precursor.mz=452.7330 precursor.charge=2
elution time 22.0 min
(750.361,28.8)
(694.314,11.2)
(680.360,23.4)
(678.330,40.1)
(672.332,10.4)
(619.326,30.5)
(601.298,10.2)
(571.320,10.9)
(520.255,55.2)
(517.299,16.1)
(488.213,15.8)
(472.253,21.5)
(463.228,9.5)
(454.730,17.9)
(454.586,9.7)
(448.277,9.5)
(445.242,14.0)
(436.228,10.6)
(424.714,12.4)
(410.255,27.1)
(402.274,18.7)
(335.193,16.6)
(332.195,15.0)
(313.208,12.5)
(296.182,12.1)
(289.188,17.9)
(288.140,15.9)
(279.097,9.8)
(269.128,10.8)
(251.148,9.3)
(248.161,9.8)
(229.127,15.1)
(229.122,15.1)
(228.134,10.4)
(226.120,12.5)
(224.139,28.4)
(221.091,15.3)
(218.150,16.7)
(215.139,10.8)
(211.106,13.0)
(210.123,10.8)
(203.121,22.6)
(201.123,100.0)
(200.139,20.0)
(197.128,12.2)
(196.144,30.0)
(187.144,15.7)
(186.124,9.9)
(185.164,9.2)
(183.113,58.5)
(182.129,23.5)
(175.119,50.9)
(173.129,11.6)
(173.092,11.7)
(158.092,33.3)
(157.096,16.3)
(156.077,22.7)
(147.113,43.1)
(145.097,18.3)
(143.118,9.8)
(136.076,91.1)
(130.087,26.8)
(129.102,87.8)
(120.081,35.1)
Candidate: QVEMLER
ID confidence: probable, 90%
Elemental formula: C37H65N11O13S
Calculated monoisotopic mass: 903.4484 Da
Error: +3.4 ppm
Matched intensity: 11%
Bond coverage: 4 of 6
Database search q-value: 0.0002
Protein match: IQ motif and SEC7 domain-containing protein 1 (IQSEC1, Q6DN90)
Location: 120-126
Measured neutral mass: 903.451 Da
Peak labels:
(750.361,28.8) unknown
(694.314,11.2) unknown
(680.360,23.4) unknown
(678.330,40.1) unknown
(672.332,10.4) unknown
(619.326,30.5) unknown
(601.298,10.2) b5
(571.320,10.9) unknown
(520.255,55.2) unknown
(517.299,16.1) unknown
(488.213,15.8) b4
(472.253,21.5) unknown
(463.228,9.5) unknown
(454.730,17.9) unknown
(454.586,9.7) unknown
(448.277,9.5) unknown
(445.242,14.0) unknown
(436.228,10.6) unknown
(424.714,12.4) unknown
(410.255,27.1) unknown
(402.274,18.7) unknown
(335.193,16.6) unknown
(332.195,15.0) unknown
(313.208,12.5) unknown
(296.182,12.1) unknown
(289.188,17.9) unknown
(288.140,15.9) unknown
(279.097,9.8) unknown
(269.128,10.8) unknown
(251.148,9.3) unknown
(248.161,9.8) unknown
(229.127,15.1) unknown
(229.122,15.1) unknown
(228.134,10.4) b2
(226.120,12.5) unknown
(224.139,28.4) unknown
(221.091,15.3) unknown
(218.150,16.7) unknown
(215.139,10.8) unknown
(211.106,13.0) b2-NH3
(210.123,10.8) b2-H2O
(203.121,22.6) unknown
(201.123,100.0) unknown
(200.139,20.0) a2
(197.128,12.2) unknown
(196.144,30.0) unknown
(187.144,15.7) unknown
(186.124,9.9) unknown
(185.164,9.2) unknown
(183.113,58.5) unknown
(182.129,23.5) unknown
(175.119,50.9) y1
(173.129,11.6) unknown
(173.092,11.7) unknown
(158.092,33.3) y1-NH3
(157.096,16.3) unknown
(156.077,22.7) unknown
(147.113,43.1) unknown
(145.097,18.3) unknown
(143.118,9.8) unknown
(136.076,91.1) unknown
(130.087,26.8) unknown
(129.102,87.8) unknown
(120.081,35.1) unknown

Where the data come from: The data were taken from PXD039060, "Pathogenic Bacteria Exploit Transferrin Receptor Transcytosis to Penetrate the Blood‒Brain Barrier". The sample under study is from Homo sapiens. Sample details: strain: HBMEC (human brain microvascular endothelial cells). Protease used: trypsin. Tandem mass spectra were obtained on Q Exactive HF by means of HCD fragmentation.